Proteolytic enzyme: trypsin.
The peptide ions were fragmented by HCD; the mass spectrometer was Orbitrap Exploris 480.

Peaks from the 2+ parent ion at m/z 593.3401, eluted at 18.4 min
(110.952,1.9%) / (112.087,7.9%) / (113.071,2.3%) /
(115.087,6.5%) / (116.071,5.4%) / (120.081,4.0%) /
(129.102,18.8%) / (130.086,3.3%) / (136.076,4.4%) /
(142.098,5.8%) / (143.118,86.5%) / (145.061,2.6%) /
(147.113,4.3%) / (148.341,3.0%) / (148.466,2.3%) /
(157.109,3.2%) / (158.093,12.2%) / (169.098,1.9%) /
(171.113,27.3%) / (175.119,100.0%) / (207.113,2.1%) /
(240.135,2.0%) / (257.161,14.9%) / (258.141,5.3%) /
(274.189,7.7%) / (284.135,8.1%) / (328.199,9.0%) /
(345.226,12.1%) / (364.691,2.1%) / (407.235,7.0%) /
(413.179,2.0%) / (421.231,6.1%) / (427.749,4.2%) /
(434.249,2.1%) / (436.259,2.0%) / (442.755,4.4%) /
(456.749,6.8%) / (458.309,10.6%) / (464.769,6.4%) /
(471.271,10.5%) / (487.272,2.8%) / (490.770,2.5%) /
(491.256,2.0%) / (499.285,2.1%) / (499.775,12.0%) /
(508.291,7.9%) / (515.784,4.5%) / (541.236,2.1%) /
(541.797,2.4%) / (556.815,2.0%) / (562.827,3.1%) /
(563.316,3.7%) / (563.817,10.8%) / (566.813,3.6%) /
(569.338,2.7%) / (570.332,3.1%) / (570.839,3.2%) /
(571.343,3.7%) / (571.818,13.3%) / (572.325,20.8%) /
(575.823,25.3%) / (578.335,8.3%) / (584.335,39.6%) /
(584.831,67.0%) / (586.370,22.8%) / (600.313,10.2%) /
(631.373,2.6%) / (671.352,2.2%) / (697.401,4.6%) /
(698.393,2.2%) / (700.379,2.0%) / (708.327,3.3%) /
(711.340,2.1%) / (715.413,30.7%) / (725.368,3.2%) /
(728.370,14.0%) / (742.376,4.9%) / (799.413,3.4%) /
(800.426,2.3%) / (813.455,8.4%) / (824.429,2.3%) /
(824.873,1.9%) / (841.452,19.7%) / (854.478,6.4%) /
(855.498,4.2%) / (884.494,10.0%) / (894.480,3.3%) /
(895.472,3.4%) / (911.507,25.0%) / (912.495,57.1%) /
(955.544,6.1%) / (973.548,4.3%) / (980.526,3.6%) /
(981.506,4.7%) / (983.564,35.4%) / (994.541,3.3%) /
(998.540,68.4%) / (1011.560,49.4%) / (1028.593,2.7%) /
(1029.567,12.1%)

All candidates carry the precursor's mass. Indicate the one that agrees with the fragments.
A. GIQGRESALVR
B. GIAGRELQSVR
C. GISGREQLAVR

GISGREQLAVR, candidate C. In terms of matched b and y ions, the counts are 11 for A, 8 for B and 20 for C.

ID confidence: 0.99
Matched peaks: 112.087 [immonium R-NH3] | 143.118 [a2] | 145.061 [int. SG] | 157.109 [y1-H2O] | 158.093 [y1-NH3] | 171.113 [b2] | 175.119 [y1] | 240.135 [b3-H2O] | 257.161 [y2-NH3] | 258.141 [b3] | 274.189 [y2] | 328.199 [y3-NH3] | 345.226 [y3] | 364.691 [b7^2] | 421.231 [b8^2] | 427.749 [y7-NH3^2] | 436.259 [y7^2] | 456.749 [b9^2] | 458.309 [y4] | 464.769 [y8^2] | 471.271 [b5] | 499.285 [y9-H2O^2] | 499.775 [y9-NH3^2] | 508.291 [y9^2] | 569.338 [y5-NH3] | 584.335 [p-H2O^2] | 584.831 [p-NH3^2] | 586.370 [y5] | 600.313 [b6] | 697.401 [y6-H2O] | 698.393 [y6-NH3] | 700.379 [a7] | 711.340 [b7-NH3] | 715.413 [y6] | 728.370 [b7] | 813.455 [a8] | 824.429 [b8-NH3] | 841.452 [b8] | 854.478 [y7-NH3] | 884.494 [a9] | 894.480 [b9-H2O] | 895.472 [b9-NH3] | 911.507 [y8-NH3] | 912.495 [b9] | 983.564 [a10] | 994.541 [b10-NH3] | 998.540 [y9-NH3] | 1011.560 [b10]